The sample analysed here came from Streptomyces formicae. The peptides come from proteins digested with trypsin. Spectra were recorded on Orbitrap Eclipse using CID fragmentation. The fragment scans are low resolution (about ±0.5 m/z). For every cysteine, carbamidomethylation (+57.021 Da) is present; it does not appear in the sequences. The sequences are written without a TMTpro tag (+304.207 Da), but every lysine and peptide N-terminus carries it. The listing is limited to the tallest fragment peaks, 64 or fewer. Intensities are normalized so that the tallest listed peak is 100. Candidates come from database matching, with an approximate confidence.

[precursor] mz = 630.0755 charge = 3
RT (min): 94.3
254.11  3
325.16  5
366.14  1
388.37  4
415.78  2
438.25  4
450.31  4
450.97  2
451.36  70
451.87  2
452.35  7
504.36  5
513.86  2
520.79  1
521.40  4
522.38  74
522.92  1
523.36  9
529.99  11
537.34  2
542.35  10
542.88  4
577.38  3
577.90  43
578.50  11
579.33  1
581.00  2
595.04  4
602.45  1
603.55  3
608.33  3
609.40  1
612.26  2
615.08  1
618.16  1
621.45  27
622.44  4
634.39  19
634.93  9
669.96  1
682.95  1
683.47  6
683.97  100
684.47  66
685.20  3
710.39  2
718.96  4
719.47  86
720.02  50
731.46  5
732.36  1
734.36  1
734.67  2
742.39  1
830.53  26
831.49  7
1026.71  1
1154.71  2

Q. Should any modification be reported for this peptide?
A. No, none to report.

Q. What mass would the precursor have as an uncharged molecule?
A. 1887.205 Da, from (m/z − 1.00728) × 3.

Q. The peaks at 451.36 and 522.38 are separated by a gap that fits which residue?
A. Gap: 71.02 | Match: alanine (A) | Residue mass: 71.04

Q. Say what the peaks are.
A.
451.36 → y1+
522.38 → y2+
621.45 → y3+
529.99 → y8++
731.46 → b4+
830.53 → b5+
1026.71 → b7+
513.86 → b7++
542.35 → b8++
1154.71 → b9+
577.90 → b9++
634.39 → b10++
683.97 → b11++
719.47 → b12++
504.36 → y2-H2O+
622.44 → y3+ isotope
732.36 → b4+ isotope
831.49 → b5+ isotope

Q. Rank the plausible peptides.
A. DVLVVPVGALVAK (very strong)

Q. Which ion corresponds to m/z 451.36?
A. That's y1+ at m/z 451.36, in other words the last residue (K), charge 1+.

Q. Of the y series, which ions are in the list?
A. y1, y2, y3 and y8.